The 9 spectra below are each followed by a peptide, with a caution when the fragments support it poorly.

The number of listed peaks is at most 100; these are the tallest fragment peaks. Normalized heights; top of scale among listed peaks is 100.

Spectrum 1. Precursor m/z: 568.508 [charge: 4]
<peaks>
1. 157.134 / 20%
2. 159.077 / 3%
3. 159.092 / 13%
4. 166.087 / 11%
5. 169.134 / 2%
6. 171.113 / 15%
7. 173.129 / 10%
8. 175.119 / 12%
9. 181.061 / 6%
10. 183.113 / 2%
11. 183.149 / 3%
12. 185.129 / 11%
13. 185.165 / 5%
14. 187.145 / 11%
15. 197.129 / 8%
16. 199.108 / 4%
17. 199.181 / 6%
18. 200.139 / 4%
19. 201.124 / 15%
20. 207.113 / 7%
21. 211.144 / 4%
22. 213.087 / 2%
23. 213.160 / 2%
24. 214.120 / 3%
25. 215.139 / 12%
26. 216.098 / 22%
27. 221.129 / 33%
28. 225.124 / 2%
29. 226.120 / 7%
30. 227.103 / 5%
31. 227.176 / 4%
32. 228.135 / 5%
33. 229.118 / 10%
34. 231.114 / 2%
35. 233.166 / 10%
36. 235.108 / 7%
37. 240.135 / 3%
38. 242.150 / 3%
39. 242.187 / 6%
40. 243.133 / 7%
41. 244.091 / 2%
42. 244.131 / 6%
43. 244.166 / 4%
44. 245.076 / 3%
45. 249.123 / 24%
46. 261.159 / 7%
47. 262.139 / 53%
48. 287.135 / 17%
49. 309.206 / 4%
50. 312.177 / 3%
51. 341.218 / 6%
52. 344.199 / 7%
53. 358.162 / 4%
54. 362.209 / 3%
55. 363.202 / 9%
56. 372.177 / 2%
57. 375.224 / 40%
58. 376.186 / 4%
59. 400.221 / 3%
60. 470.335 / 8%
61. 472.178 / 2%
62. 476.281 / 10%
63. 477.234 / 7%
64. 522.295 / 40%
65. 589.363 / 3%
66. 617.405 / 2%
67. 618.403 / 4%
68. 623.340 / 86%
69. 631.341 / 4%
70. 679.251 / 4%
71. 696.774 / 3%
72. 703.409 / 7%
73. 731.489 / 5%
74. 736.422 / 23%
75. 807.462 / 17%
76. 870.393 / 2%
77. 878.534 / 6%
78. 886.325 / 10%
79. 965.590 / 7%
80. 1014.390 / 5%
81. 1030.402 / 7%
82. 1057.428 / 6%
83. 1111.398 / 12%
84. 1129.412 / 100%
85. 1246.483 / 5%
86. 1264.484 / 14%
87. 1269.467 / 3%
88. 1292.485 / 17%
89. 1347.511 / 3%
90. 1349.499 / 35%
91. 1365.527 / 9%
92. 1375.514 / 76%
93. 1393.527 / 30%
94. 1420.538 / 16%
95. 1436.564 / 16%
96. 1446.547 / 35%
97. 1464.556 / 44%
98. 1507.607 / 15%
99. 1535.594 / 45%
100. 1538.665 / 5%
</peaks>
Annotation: y2 (262.139); y3 (375.224); y4 (522.295); y5 (623.340); y5++ (312.177); y6 (736.422); y7 (807.462); y14 (1538.665); b2 (216.098); b3 (287.135); b4 (400.221); b8 (886.325); b10 (1014.390); b11 (1129.412); b12 (1292.485); b13 (1393.527); b14 (1464.556); b15 (1535.594); y2-H2O (244.131); y16-NH3++ (870.393); b11-H2O (1111.398); b13-H2O (1375.514); b14-H2O (1446.547); a12 (1264.484); a13 (1365.527); a14 (1436.564); a15 (1507.607); internal AL-CO (157.134); internal AL (185.129); internal IT-CO (187.145); internal IT-H2O (197.129); internal LD-CO (201.124); internal IT (215.139); internal TF-CO (221.129); internal LD (229.118); internal TF-H2O (231.114); internal FL-CO (233.166); internal GAD (244.091); internal TF (249.123); internal FL (261.159); internal ITF-H2O (344.199); internal ITF (362.209); internal FLD (376.186); internal TFLD (477.234)
Possible sequences:
1. SQALDAFDGADYTAAITFLDK, carrying a calcium ion in place of two protons (+37.947 Da) at an undetermined site, probability 0.90
Species: Mus musculus; Observed mass: 2270.003 Da

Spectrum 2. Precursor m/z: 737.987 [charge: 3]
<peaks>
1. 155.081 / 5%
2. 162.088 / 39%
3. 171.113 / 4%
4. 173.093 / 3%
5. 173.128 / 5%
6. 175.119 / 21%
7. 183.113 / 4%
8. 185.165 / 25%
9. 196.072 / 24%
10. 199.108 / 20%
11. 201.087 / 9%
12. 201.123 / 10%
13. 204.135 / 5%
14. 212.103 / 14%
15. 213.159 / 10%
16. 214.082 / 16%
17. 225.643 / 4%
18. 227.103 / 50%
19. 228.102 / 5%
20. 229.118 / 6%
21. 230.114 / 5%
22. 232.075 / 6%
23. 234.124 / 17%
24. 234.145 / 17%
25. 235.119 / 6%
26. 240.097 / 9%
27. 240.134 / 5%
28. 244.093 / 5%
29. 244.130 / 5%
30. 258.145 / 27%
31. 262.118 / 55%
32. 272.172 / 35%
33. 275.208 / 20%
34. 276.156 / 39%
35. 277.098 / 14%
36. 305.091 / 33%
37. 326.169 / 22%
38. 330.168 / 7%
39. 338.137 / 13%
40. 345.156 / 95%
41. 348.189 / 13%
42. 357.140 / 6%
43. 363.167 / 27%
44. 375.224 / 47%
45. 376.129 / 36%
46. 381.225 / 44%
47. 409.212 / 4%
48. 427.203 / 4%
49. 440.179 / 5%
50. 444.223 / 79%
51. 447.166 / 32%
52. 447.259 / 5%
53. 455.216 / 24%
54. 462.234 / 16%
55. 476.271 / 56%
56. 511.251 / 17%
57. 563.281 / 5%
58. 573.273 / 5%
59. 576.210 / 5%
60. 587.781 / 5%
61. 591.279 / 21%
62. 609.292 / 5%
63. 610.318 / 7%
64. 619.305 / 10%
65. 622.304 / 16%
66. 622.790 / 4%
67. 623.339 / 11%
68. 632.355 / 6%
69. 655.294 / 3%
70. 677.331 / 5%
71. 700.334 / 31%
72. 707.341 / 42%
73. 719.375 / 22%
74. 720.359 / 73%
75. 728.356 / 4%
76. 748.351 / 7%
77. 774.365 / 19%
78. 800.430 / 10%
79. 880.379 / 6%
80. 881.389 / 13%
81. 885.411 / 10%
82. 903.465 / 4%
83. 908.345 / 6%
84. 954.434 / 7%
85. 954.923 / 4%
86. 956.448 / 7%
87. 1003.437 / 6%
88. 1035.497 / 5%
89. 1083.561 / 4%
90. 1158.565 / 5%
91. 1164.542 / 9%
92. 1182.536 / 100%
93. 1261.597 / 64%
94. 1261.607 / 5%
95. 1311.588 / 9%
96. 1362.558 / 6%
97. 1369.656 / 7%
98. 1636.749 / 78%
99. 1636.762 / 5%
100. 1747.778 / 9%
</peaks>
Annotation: y2 (275.208); y4 (447.259); y6 (619.305); y7 (748.351); y8 (885.411); y9 (956.448); y11 (1182.536); y12 (1311.588); y15 (1636.749); y18++ (954.434); b2 (305.091); b3 (376.129); b4 (447.166); b5 (576.210); y11-H2O (1164.542); y16-H2O (1747.778); a2 (277.098); internal PEV (326.169); internal EPEV (455.216)
Possible sequences:
1. (cam)-SC(cam)AAEPEVEPEAHEGDGDKK, probability 0.90
Species: Mus musculus; Observed mass: 2210.939 Da

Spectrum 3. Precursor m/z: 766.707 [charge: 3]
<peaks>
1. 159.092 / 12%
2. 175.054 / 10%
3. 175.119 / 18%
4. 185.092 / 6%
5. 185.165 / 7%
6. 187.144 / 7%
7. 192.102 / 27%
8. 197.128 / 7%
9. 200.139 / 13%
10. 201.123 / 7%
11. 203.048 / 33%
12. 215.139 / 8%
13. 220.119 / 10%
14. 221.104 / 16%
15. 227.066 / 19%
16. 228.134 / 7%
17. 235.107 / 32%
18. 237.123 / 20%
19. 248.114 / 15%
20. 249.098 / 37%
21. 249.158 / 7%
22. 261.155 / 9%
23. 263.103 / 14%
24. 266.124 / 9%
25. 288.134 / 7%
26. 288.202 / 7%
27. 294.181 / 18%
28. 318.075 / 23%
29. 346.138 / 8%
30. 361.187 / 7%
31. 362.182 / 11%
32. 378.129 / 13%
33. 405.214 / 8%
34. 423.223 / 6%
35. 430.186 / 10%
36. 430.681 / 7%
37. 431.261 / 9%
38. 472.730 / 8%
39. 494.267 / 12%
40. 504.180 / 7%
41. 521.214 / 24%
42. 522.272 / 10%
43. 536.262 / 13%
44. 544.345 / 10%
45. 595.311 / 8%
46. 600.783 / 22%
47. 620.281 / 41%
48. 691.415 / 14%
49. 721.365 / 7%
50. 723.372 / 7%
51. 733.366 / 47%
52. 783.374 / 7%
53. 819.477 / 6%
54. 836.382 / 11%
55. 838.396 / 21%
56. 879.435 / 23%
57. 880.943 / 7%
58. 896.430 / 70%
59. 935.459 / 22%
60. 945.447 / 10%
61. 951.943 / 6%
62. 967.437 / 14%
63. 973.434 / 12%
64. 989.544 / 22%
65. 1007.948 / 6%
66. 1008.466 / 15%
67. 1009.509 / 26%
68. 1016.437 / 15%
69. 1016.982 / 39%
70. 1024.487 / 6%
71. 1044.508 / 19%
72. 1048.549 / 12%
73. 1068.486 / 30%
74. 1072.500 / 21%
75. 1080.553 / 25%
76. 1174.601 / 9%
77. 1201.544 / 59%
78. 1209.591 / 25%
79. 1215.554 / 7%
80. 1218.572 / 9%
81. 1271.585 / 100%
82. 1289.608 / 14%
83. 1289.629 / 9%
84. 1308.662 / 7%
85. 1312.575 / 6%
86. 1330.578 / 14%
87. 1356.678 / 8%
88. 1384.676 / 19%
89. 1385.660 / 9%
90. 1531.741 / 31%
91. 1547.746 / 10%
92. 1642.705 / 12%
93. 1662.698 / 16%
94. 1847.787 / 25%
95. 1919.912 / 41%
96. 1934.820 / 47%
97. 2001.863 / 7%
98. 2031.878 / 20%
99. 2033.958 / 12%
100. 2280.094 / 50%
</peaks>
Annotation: y1 (175.119); y3 (361.187); y4 (521.214); y5 (620.281); y6 (733.366); y7 (896.430); y8 (1009.509); y9 (1080.553); y10 (1209.591); y11 (1308.662); y16 (1919.912); b2 (266.124); b10 (1218.572); b11 (1289.608); b13++ (783.374); y16-NH3++ (951.943); b2-H2O (248.114); b2-NH3 (249.098); b3-NH3 (362.182); b7-H2O++ (430.186); b7-NH3++ (430.681); b8-NH3 (973.434); b9-NH3 (1072.500); b9-H2O++ (536.262); b10-NH3 (1201.544); b10-H2O++ (600.783); b11-H2O (1271.585); b12-H2O (1384.676); b12-NH3 (1385.660); b13-H2O (1547.746); b15-NH3++ (880.943)
Possible sequences:
1. QHLC(cam)GSH(cam)LVEALYLVC(cam)GER, probability 0.70
Observed mass: 2297.099 Da

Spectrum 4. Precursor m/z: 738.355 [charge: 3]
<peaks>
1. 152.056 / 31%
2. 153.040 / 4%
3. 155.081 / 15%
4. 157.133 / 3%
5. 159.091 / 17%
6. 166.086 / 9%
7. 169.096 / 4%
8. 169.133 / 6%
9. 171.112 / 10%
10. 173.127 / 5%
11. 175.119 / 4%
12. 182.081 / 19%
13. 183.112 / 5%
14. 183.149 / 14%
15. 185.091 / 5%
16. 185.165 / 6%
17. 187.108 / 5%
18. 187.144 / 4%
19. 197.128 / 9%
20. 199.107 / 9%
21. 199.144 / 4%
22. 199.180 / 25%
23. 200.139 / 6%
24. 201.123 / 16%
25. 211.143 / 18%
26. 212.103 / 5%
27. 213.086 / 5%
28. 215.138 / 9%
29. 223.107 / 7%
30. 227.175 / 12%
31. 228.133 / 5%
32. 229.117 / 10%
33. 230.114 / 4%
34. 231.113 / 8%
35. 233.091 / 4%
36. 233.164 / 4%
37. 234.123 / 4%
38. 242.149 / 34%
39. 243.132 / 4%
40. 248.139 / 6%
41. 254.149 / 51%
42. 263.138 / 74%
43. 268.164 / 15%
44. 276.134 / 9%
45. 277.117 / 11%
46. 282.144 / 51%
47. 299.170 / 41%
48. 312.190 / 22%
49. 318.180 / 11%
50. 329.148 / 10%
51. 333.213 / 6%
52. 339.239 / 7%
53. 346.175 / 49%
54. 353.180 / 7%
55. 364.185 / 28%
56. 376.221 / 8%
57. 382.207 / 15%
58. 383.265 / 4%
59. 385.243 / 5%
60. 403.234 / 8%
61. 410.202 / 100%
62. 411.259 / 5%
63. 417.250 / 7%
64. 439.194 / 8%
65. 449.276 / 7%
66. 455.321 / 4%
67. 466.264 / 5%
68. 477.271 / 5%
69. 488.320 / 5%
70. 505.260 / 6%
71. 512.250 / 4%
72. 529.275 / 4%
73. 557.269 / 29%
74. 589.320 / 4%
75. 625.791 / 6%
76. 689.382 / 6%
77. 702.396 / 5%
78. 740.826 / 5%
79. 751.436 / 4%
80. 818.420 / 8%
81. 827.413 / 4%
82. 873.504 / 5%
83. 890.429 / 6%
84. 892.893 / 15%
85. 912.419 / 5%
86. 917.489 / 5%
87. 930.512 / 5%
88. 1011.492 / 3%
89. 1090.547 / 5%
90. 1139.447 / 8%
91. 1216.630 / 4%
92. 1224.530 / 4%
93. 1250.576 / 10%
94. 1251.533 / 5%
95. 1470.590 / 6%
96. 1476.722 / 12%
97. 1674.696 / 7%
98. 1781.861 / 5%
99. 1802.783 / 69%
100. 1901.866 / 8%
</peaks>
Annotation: y3 (333.213); y5 (505.260); y7 (689.382); y8 (818.420); y9 (917.489); y17 (1802.783); y18 (1901.866); b2 (199.107); b3 (312.190); b4 (411.259); y17-H2O++ (892.893); a2 (171.112); a4 (383.265)
Possible sequences:
1. TPLVPGFEC(cam)SGIVEALGDSVK + a potassium ion in place of a proton (+37.956 Da) (site open), probability 0.40
Observed mass: 2212.043 Da

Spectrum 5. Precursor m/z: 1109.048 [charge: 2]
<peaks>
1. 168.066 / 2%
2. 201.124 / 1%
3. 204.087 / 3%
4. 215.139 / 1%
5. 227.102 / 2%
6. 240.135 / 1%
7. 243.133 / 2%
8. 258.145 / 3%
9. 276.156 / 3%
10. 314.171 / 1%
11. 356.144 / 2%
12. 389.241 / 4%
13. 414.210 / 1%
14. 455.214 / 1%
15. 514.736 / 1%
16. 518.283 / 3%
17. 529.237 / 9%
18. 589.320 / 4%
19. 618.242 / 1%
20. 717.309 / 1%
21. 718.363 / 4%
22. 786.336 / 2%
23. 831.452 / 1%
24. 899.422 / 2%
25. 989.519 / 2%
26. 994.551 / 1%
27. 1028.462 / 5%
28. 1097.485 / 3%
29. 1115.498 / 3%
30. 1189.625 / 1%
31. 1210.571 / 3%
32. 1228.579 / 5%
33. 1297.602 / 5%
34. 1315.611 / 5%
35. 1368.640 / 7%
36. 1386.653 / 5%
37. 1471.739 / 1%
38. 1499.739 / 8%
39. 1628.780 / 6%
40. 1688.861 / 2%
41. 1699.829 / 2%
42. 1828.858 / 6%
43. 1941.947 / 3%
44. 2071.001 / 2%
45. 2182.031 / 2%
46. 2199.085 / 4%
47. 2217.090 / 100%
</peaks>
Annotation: y2 (276.156); y3 (389.241); y4 (518.283); y5 (589.320); y6 (718.363); y7 (831.452); y9 (989.519); y11 (1189.625); y15 (1688.861); b3 (414.210); b4 (529.237); b6 (786.336); b7 (899.422); b8 (1028.462); b9 (1115.498); b10 (1228.579); b11 (1315.611); b12 (1386.653); b13 (1499.739); b14 (1628.780); b15 (1699.829); b16 (1828.858); b17 (1941.947); b18 (2071.001); y2-H2O (258.145); b9-H2O (1097.485); b10-H2O (1210.571); b11-H2O (1297.602); b12-H2O (1368.640); a13 (1471.739); prec (2217.090); internal SL (201.124); internal EL-CO (215.139); internal EL (243.133); internal AIE (314.171)
Possible sequences:
1. (cam)-RAEDQELESLSAIEAELEK, probability 0.35
2. RAE(cam)DQELESLSAIEAELEK, probability 0.25
Observed mass: 2216.081 Da

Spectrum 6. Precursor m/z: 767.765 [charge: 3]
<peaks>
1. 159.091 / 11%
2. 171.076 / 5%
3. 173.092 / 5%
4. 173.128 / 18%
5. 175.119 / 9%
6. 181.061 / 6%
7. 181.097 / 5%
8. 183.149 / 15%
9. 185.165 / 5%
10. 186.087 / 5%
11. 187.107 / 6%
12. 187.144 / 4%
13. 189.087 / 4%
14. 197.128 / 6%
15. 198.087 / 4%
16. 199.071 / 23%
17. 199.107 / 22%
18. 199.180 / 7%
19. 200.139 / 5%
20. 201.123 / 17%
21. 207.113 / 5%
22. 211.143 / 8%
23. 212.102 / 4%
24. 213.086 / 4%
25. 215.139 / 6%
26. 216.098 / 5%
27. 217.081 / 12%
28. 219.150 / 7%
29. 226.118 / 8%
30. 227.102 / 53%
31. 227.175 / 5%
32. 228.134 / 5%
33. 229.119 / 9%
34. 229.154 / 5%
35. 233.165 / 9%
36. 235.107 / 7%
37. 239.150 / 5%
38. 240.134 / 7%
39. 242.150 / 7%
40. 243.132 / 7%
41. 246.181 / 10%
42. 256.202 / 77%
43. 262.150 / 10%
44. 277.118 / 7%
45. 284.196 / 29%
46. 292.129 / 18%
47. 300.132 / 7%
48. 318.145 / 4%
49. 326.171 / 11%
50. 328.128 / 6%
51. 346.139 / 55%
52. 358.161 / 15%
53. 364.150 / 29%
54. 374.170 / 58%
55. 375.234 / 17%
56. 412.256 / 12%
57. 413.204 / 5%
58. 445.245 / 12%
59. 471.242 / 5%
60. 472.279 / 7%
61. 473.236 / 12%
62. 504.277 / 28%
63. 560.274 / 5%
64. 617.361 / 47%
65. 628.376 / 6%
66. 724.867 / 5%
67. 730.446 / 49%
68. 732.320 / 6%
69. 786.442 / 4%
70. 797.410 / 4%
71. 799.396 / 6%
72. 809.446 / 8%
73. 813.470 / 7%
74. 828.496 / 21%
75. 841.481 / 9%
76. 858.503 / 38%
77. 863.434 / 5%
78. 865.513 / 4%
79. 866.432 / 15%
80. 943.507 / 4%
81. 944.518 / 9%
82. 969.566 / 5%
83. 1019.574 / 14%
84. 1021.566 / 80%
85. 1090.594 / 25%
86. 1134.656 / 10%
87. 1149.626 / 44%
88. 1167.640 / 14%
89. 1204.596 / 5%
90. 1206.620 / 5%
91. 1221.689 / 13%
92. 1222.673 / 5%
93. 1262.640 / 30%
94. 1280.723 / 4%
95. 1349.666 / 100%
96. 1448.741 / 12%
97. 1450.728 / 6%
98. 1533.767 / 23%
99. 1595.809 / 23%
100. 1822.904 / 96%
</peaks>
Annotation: y1 (175.119); y2 (262.150); y3 (375.234); y4 (504.277); y5 (617.361); y6 (730.446); y7 (858.503); y8 (1021.566); y9 (1134.656); y10 (1221.689); b2 (284.196); b3 (412.256); b7 (865.513); b10 (1167.640); b11 (1280.723); y7-NH3 (841.481); b10-H2O (1149.626); a2 (256.202); internal PLD (326.171); internal PLDS (413.204)
Possible sequences:
1. (cam)-LLQKPLDSQSIYQLIEISR, probability 0.60
Observed mass: 2300.273 Da

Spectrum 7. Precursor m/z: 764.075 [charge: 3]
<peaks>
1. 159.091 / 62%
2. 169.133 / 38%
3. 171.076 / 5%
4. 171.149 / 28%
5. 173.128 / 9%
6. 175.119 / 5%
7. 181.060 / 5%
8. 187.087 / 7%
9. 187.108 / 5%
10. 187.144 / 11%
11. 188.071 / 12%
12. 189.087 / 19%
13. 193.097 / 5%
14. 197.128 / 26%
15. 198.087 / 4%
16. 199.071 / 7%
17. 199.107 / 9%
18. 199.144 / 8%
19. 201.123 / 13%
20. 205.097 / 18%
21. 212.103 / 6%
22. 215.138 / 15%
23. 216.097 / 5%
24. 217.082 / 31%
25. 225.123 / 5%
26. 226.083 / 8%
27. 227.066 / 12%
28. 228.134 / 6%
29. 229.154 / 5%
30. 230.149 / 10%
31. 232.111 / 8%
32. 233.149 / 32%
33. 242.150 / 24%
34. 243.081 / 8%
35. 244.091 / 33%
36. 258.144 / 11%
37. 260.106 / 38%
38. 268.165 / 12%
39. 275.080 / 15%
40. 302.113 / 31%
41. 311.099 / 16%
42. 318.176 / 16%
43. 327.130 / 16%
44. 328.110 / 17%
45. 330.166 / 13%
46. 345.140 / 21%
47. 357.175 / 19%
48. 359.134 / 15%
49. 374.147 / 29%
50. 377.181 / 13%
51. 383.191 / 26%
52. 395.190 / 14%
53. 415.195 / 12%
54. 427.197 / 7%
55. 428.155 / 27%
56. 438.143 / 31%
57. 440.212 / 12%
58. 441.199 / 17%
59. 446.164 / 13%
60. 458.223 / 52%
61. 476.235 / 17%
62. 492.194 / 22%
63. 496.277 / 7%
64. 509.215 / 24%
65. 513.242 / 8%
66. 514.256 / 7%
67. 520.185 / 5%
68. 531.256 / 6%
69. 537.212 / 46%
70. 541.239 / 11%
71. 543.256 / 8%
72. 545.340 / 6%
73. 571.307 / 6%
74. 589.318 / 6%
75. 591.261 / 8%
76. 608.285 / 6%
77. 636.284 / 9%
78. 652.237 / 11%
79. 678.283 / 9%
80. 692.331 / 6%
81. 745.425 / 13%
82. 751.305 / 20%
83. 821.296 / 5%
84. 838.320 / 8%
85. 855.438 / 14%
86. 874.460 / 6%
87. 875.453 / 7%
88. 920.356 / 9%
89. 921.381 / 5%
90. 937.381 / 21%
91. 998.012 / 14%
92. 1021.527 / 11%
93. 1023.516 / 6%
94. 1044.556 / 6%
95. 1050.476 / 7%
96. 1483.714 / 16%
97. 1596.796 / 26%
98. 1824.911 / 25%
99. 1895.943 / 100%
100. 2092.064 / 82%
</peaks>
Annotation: no assignments
Possible sequences: unidentified
Observed mass: 2289.203 Da

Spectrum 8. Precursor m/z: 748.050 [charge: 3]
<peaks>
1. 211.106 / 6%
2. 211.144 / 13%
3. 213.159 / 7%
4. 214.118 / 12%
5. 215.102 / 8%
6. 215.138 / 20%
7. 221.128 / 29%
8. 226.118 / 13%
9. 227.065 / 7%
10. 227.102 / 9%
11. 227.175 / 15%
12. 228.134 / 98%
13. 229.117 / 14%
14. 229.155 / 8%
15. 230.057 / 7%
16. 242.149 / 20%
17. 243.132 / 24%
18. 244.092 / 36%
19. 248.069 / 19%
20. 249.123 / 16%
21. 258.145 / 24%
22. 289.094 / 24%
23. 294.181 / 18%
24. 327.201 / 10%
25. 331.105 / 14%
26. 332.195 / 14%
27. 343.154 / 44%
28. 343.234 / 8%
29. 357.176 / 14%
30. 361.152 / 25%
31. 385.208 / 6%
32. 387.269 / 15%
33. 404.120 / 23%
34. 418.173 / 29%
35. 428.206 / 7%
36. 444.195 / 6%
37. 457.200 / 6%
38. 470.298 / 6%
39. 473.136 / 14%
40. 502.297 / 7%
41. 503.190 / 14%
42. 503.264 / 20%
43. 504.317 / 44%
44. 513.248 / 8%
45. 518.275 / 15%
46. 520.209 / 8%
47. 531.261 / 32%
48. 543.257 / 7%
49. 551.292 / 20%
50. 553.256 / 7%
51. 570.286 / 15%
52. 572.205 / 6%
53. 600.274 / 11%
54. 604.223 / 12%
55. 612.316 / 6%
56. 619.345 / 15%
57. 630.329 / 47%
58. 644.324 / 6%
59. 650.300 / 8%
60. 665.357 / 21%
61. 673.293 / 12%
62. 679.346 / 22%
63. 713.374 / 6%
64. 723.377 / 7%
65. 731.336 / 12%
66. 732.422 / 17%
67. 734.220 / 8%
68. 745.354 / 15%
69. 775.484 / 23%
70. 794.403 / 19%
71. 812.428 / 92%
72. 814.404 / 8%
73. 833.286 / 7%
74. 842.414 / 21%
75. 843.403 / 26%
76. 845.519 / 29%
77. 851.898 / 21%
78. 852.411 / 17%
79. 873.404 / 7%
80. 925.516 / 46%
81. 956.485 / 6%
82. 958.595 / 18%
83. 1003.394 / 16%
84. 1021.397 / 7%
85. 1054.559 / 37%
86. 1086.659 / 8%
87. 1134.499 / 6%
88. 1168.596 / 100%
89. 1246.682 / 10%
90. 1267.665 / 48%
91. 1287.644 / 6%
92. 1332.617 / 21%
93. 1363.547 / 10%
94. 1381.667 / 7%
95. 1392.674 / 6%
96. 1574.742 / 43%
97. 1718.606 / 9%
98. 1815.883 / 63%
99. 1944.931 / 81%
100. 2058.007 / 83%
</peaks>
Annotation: y4 (551.292); y5 (679.346); y6 (842.414); y10 (1332.617); y11++ (731.336); y12 (1574.742); y13++ (851.898); y14 (1815.883); y15 (1944.931); y16 (2058.007); b11 (1287.644)
Possible sequences:
1. ALLELQLEPEELYQTFQR and a sodium ion in place of a proton (+21.982 Da), position not fixed by the fragments, probability 0.45
2. ALLELQLEPEEIYQTFQR with a sodium ion in place of a proton (+21.982 Da) (unlocalised), probability 0.45
Observed mass: 2241.128 Da

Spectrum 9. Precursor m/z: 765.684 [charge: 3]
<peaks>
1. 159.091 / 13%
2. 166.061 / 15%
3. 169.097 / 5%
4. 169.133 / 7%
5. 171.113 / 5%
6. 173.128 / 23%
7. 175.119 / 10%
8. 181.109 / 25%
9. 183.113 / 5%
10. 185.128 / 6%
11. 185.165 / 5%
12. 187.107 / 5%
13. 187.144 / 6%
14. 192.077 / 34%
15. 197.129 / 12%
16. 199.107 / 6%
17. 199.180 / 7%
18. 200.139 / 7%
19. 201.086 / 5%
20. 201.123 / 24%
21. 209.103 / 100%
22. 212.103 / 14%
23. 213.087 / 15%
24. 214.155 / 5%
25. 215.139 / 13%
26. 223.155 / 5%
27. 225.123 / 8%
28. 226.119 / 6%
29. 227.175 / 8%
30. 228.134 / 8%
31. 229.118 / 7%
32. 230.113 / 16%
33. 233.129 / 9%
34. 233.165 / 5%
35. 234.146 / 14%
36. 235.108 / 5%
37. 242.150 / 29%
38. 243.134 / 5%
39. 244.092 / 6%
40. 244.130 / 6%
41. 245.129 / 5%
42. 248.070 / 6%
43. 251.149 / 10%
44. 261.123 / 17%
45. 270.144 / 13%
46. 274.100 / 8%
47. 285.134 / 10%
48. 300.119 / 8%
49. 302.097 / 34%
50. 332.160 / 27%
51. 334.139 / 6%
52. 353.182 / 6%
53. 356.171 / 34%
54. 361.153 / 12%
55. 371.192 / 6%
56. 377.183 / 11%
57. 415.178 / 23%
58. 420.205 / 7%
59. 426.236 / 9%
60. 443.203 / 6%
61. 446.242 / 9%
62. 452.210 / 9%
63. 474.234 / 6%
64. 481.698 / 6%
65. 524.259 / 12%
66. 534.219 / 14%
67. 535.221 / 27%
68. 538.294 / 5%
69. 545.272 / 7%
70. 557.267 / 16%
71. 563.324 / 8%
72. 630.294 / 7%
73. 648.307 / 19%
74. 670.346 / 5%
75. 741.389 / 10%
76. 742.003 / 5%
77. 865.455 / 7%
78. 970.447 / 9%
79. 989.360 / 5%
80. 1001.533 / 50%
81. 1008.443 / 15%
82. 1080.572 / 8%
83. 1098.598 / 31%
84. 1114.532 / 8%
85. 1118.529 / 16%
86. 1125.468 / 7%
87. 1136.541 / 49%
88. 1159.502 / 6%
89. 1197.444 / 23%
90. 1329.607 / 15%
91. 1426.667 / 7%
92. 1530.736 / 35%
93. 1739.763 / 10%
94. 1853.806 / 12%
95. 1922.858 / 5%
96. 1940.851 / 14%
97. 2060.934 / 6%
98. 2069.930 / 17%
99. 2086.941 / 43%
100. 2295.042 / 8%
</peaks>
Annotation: y2 (234.146); y4 (420.205); y5 (557.267); y6 (670.346); y7 (741.389); y7++ (371.192); y9 (1001.533); y10 (1098.598); y16 (1739.763); y18++ (970.447); y19 (2086.941); y20+++ (742.003); b2 (209.103); b3 (356.171); b4 (443.203); b11 (1197.444); y10-H2O (1080.572); y18-NH3 (1922.858); y19-NH3 (2069.930); a2 (181.109); prec (2295.042)
Possible sequences:
1. AHFSISNSAEDPFIAIHADSK with a calcium ion in place of two protons (+37.947 Da); the site is not settled, probability 0.90
Observed mass: 2294.030 Da

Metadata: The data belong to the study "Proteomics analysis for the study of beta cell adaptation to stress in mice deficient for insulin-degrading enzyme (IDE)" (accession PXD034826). The specimen is from Mus musculus. The study asks how deficiency of insulin-degrading enzyme (IDE) affects protein homeostasis and the unfolded protein response in pancreatic beta cells. Islets from three IDE knockout and three wild-type non-obese diabetic (NOD) mice were compared by label-free proteomics, each sample injected three times. Digest: trypsin. Instrument used: timsTOF. Processing: isotope clusters collapsed and converted to charge 1; other peaks left as measured.